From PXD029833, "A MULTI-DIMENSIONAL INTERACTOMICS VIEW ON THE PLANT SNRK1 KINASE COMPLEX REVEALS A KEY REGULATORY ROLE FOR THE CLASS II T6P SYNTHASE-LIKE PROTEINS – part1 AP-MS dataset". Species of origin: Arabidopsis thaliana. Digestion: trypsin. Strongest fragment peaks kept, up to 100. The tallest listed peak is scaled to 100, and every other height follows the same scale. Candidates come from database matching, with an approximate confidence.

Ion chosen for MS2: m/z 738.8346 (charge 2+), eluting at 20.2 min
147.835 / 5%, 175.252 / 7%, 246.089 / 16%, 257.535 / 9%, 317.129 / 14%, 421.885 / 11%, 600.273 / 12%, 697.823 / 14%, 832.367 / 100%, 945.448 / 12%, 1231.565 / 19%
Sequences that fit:
1. MNASQIPQESEDK (0.90)
Elemental formula: C59H97N17O25S; Monoisotopic mass: 1475.6562 Da; Mass error: -1.1 ppm; Share of listed intensity explained: 74%; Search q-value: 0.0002; Order taken from the database: M1-N2, S4-Q5, P7-K13
Annotated peaks:
- 246.09: b2
- 317.13: b3
- 832.37: y7
- 945.45: y8
- 1231.57: y11